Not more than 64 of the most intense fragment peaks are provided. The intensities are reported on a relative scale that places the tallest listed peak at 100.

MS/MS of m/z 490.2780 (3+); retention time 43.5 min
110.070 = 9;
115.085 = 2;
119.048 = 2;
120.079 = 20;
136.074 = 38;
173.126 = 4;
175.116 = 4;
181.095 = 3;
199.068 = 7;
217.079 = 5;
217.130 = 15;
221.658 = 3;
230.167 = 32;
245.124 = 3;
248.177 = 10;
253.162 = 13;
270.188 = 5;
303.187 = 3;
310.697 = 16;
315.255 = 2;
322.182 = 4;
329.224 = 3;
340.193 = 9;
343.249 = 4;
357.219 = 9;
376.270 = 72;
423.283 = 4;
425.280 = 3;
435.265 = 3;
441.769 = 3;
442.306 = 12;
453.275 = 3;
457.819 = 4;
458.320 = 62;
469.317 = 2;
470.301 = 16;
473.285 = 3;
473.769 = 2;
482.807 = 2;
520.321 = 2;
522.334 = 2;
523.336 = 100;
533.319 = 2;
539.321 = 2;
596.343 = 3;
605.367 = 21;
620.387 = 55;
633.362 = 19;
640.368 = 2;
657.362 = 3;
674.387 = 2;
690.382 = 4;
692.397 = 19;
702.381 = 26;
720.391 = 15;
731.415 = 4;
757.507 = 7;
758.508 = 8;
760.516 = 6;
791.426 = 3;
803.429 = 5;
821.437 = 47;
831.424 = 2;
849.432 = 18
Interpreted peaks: y1 at 376.270, y2 at 523.336, y3 at 620.387, y3^2 at 310.697, b2 at 270.188, b3 at 357.219, b4 at 470.301, b5 at 633.362, b6 at 720.391, b7 at 849.432, y4-H2O at 731.415, b2-NH3 at 253.162, b3-NH3 at 340.193, b4-NH3 at 453.275, b6-H2O at 702.381, b7-H2O at 831.424, a3 at 329.224, a4 at 442.306, a5 at 605.367, a6 at 692.397, a7 at 821.437, internal-SE-H2O at 199.068, internal-SE at 217.079, internal-PF-CO at 217.130, internal-PF at 245.124, imm(F) at 120.079, imm(Y) at 136.074, tag ion at 230.167
Putative peptide: IRSLYSEPFK[+229.1629] (very high)
Modifications: a TMT 6/10/11-plex tag on K10; Molecular formula: C66[13C]4H110N15[15N]O18; Monoisotopic mass: 1467.8289 Da; Error: -11.3 ppm; Bond coverage: 8 of 9; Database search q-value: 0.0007; Protein: Microtubule-associated protein 6 (Map6, Q7TSJ2); Residues: 489-498; Taxon: Mus musculus; Precursor neutral mass: 1467.812 Da; Order taken from the database: I1-R2

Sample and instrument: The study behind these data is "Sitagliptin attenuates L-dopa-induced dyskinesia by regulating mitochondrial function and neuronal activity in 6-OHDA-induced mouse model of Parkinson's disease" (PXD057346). The sample analysed here came from Mus musculus. Conditions of this sample: run type: fraction series; material: striatum; mixed conditions: vehicle + L-dopa and sitagliptin + L-dopa; fraction: fraction 01. Protease used: trypsin. The instrument was Orbitrap Exploris 240, and the fragmentation method was HCD.